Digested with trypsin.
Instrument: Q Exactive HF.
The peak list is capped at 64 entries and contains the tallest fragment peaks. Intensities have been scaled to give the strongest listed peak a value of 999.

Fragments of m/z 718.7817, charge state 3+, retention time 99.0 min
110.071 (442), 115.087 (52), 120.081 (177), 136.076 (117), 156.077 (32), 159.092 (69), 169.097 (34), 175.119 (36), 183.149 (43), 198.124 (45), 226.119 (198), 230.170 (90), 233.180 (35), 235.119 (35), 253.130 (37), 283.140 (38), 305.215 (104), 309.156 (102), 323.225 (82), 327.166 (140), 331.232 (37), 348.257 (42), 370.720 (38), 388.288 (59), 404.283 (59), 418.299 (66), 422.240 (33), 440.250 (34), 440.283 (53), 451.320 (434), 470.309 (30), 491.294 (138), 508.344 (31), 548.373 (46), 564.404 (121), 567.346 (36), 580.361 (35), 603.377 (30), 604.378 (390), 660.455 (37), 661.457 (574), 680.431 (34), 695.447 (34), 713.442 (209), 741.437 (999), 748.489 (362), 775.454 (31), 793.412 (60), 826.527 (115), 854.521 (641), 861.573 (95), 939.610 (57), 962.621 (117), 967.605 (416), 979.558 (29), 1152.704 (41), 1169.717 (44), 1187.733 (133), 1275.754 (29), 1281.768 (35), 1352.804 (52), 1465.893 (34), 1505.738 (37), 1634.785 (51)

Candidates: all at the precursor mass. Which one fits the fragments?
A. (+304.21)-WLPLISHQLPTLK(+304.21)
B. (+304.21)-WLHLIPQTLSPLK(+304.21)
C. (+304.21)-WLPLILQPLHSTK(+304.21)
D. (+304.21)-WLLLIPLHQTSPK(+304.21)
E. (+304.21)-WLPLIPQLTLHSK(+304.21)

B; (+304.21)-WLHLIPQTLSPLK(+304.21).

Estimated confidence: 99%
Ions assigned:
- b3, 741.437
- b4, 854.521
- y3, 661.457
- imm. H, 110.071
- y1, 451.320
- b5, 967.605
- b2, 604.378
- y4, 748.489
- a3, 713.442
- internal PQ, 226.119
- internal PQT, 327.166
- b1, 491.294
- y8, 1187.733
- y2, 564.404
- y6, 962.621
- a4, 826.527
- whole tag, 305.215
- internal PQT-H2O, 309.156
- y5, 861.573
- imm. W, 159.092
- a5, 939.610
- internal PQ-CO, 198.124
- y8-H2O, 1169.717
- y3^2, 331.232
- internal IPQT, 440.250
- b8-H2O, 1275.754